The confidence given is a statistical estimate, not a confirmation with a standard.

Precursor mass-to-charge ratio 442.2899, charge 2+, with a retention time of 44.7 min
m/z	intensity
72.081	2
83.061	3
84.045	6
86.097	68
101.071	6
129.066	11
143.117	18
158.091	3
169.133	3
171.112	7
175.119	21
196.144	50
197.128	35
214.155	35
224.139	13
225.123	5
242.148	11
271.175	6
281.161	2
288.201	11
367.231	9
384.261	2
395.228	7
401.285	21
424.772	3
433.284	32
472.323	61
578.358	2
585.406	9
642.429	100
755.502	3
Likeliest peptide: QIGLALLR (very strong, 99%)
Modified residues: none
Monoisotopic mass: 882.5651 Da
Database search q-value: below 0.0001
From protein: TNT domain-containing protein (RAM_04180, A0A9R0U693)
Protein positions: 21-28
Organism: Amycolatopsis mediterranei
Explained peaks: 84.045 is immonium Q-NH3, 86.097 is immonium L/I, 101.071 is a1, 143.117 is IG-CO internal, 158.091 is y1-NH3, 171.112 is IG internal, 175.119 is y1, 214.155 is a2, 224.139 is b2-H2O, 225.123 is b2-NH3, 242.148 is b2, 271.175 is a3, 281.161 is b3-H2O, 288.201 is y2, 384.261 is y3-NH3, 395.228 is b4-NH3, 401.285 is y3, 433.284 is precursor-H2O^2, 472.323 is y4, 578.358 is b6-H2O, 585.406 is y5, 642.429 is y6, 755.502 is y7

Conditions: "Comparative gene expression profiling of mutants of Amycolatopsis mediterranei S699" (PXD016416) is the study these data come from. organism=Amycolatopsis mediterranei S699. Sample details: material: cells. Digest: trypsin. These spectra were measured on Q Exactive.